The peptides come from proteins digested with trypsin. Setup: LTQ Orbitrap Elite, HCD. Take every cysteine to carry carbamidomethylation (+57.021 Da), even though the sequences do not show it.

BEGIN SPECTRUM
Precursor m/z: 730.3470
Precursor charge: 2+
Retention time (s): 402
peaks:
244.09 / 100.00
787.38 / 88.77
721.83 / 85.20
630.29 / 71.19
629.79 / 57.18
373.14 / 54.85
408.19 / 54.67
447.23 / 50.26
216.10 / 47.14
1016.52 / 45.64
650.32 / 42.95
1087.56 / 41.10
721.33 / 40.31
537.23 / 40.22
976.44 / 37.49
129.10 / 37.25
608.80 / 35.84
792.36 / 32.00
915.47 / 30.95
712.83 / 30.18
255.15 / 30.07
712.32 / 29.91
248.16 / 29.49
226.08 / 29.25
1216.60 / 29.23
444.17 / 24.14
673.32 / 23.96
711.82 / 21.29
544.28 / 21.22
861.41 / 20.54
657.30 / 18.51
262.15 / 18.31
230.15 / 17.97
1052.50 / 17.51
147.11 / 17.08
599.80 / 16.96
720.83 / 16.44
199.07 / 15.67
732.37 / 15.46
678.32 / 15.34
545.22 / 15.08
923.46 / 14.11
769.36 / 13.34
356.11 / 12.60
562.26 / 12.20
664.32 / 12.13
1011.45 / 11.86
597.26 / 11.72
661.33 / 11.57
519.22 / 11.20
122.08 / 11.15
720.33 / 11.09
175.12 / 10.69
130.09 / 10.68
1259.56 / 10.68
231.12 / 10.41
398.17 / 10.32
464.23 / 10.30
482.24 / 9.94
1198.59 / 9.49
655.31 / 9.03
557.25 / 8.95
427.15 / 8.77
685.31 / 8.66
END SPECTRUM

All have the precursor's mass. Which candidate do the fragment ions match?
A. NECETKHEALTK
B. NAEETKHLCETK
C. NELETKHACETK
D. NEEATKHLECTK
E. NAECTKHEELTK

D - NEEATKHLECTK. Counting the matched b and y ions gives 7 for A, 12 for B, 9 for C, 20 for D and 4 for E.

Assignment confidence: firm, 99%
Assigned peaks: y1-H2O (129.10) | y1-NH3 (130.09) | y1 (147.11) | a2 (216.10) | b2-H2O (226.08) | y2-H2O (230.15) | b2 (244.09) | y2 (248.16) | b3-NH3 (356.11) | b3 (373.14) | y3 (408.19) | b4-NH3 (427.15) | b4 (444.17) | y4-H2O (519.22) | y4 (537.23) | y9^2 (544.28) | b5 (545.22) | y10-H2O^2 (599.80) | y10^2 (608.80) | y5 (650.32) | b11^2 (657.30) | y11-H2O^2 (664.32) | b6 (673.32) | precursor-NH3^2 (721.83) | y6-H2O (769.36) | y6 (787.38) | b7-H2O (792.36) | y7 (915.47) | b8 (923.46) | y8 (1016.52) | b9 (1052.50) | y9 (1087.56) | y10-H2O (1198.59) | y10 (1216.60)